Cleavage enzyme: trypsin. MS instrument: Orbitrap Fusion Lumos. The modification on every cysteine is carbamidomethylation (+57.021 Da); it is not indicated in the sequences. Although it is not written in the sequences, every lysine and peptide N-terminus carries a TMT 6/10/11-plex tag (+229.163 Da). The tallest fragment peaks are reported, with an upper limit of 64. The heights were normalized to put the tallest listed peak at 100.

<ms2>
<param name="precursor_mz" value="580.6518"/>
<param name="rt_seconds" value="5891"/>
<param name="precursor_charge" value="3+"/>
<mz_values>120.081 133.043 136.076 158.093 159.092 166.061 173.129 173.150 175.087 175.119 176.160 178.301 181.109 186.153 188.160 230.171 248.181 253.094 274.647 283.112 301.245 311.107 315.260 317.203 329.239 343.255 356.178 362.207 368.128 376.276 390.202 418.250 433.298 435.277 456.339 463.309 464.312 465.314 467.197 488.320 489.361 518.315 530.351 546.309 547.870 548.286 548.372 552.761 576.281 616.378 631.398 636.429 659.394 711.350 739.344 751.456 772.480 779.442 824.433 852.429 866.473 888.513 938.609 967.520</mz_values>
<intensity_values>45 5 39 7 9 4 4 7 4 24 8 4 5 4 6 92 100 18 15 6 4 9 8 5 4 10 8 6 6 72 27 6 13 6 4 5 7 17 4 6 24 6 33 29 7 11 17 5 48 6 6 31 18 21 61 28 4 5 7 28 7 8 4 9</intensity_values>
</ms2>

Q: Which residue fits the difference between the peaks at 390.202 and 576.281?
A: Spacing 186.079 -> tryptophan (W), residue mass 186.079.

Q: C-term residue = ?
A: Lysine, written K.

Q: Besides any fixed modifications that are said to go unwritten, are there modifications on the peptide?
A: No, none.

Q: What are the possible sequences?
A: CWYIHDFLK (very strong)

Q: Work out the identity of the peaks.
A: 120.081 = imm F; 133.043 = imm C(cam); 136.076 = imm Y; 159.092 = imm W; 230.171 = tag ion; 253.094 = int(HD); 362.207 = a1+; 376.276 = y1+; 390.202 = b1+; 489.361 = y2+; 548.286 = a2+; 552.761 = b6++; 576.281 = b2+; 636.429 = y3+; 711.350 = a3+; 739.344 = b3+; 751.456 = y4+; 824.433 = a4+; 852.429 = b4+; 888.513 = y5+

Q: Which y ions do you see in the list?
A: y1, y2, y3, y4 and y5.

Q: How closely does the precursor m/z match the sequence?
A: The deviation from the calculated m/z of 580.6496 is +3.7 ppm.